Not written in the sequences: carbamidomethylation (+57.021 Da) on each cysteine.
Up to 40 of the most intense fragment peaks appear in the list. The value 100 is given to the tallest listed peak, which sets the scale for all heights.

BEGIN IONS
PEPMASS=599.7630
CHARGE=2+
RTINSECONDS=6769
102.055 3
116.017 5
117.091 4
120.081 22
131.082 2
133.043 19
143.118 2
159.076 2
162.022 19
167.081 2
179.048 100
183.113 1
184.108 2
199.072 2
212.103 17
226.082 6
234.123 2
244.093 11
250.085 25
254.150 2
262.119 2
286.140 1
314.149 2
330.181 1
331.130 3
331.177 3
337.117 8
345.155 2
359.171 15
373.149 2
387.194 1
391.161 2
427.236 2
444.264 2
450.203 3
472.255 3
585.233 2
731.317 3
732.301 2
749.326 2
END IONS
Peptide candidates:
1) ENFPNFLSAC (99%)
Mods: only the fixed ones
Chemical formula: C53H75N13O17S
Calculated monoisotopic mass: 1197.5125 Da
Matched intensity: 82%
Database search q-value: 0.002
Termini: one end was not made by the enzyme
Order taken from the database: E1-N2, P4-F6
Assignments: y1+ (179.048); y2+ (250.085); y3+ (337.117); y4+ (450.203); b2+ (244.093); b3+ (391.161); b6+ (749.326); b2-H2O+ (226.082); b3-H2O+ (373.149); b5-NH3+ (585.233); b6-H2O+ (731.317); b6-NH3+ (732.301); a1+ (102.055); int SA-CO (131.082); int SA (159.076); int PN-CO (184.108); int PN (212.103); int NF-CO (234.123); int NF (262.119); int NFP (359.171); int PNFL (472.255); Imm-F (120.081); Imm-C(cam) (133.043)

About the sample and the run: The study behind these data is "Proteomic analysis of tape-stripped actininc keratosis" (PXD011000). The biological material was derived from Homo sapiens. Tape-stripped stratum corneum; RapiGest extraction with sonication and heating, TCEP reduction, iodoacetamide alkylation, trypsin digestion, Oasis HLB desalting; label-free LC-MS/MS on Q Exactive. Sample conditions: material: skin stratum corneum (tape strip); clinical group: actinic keratosis lesion. Digestion: trypsin. Acquired on Q Exactive with HCD.